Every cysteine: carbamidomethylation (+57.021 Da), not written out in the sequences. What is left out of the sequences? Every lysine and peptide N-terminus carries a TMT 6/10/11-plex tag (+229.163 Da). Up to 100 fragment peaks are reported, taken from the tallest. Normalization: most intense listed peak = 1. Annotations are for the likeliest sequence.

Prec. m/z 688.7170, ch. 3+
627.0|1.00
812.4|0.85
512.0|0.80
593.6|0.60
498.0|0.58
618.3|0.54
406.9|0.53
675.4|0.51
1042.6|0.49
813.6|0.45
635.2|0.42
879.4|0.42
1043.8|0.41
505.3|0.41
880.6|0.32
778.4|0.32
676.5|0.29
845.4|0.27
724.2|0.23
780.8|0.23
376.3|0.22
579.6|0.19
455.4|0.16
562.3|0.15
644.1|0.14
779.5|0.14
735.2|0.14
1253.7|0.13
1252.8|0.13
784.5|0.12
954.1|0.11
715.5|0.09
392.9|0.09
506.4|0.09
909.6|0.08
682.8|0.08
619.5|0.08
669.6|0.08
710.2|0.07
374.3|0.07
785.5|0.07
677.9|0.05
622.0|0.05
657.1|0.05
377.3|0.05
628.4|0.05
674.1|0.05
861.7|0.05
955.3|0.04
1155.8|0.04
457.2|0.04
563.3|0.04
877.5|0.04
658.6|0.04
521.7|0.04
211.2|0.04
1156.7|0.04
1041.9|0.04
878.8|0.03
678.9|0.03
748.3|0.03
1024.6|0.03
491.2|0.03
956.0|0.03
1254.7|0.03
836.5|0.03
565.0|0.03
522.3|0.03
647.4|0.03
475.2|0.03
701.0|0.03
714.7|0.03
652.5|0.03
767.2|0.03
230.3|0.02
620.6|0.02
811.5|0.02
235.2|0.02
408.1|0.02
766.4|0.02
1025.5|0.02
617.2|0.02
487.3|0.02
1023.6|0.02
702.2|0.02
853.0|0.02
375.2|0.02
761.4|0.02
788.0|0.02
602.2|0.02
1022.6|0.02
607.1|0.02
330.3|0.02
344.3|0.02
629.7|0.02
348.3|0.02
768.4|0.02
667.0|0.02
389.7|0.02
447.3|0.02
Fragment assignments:
y1 +K 376.3
y2 +E 505.3
y3 +L 618.3
y4 +C 778.4
y5 +T 879.4
y6 +Y 1042.6
y6(2+) 521.7
y8 +PI 1252.8
y8(2+) 627.0
b2 +NF 491.2
b3 +A 562.3
b4 +L 675.4
b5 +H 812.4
b5(2+) 406.9
b6 +P 909.6
b6(2+) 455.4
b7 +I 1022.6
b7(2+) 512.0
b8(2+) +Y 593.6
b9(2+) +T 644.1
b10(2+) +C 724.2
b11(2+) +L 780.8
b12(2+) +E 845.4
y2-H2O 487.3
a5 784.5
y1 M+1 377.3
y2 M+1 506.4
b3 M+1 563.3
b4 M+1 676.5
y4 M+1 779.5
b5 M+1 813.6
y6 M+1 1043.8
Leading candidate: NFALHPIYTCLEK
Posterior probability: 99%
Mods: only the fixed ones
Theoretical neutral mass: 2063.1280 Da
Mass error: +0.6 ppm
Matched intensity: 71%
Bond coverage: 11 of 12
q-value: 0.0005
Protein match: 4-alpha-glucanotransferase (PAPYR_1866, A0ABQ8UTR8)
Location: 395-407
Measured neutral mass: 2063.129 Da
Order not shown by the fragments: N1-F2

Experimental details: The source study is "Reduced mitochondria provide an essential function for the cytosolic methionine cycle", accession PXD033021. The sample was sourced from Paratrimastix pyriformis. Sample conditions: material: cells; tmt channels: differential centrifugation subcellular fractions (LOPIT). The proteins underwent trypsin digestion. The instrument was Orbitrap Fusion, and the fragmentation method was CID. MS2 resolution: low (0.5 m/z tolerance).